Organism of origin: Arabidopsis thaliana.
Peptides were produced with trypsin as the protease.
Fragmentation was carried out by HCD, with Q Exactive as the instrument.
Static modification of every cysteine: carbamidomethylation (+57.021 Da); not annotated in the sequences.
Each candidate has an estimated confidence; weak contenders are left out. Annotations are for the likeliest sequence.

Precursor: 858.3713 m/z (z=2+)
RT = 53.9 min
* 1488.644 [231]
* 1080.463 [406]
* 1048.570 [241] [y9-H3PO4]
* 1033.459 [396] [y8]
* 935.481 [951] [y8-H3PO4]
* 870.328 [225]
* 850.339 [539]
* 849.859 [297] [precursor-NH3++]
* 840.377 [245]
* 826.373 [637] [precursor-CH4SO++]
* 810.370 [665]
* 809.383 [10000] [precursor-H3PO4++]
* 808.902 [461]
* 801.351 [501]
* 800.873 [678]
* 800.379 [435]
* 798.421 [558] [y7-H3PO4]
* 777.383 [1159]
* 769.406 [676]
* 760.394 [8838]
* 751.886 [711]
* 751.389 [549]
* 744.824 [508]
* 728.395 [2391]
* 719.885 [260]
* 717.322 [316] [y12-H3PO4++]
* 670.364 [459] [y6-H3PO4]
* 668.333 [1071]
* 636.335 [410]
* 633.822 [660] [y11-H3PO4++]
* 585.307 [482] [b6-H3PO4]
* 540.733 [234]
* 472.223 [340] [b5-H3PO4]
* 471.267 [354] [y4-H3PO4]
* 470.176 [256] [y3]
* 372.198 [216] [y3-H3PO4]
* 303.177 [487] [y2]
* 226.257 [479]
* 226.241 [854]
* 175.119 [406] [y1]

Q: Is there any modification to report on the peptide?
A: Yes, it bears phosphorylation on S3, oxidation on M4 and phosphorylation on S12.

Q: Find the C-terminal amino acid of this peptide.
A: R, that is, arginine.

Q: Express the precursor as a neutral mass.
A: The expression (m/z − 1.00728) × 2 evaluates to 1714.728 Da.

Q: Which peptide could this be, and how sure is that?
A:
* ALS[Phospho]M[Oxidation]AIHQAQVS[Phospho]QR | 99%

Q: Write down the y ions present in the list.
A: y1, y2, y3 and y8.

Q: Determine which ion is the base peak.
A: The peak at m/z 809.383 is assigned to precursor-H3PO4++, which represents the whole peptide after loss of phosphoric acid.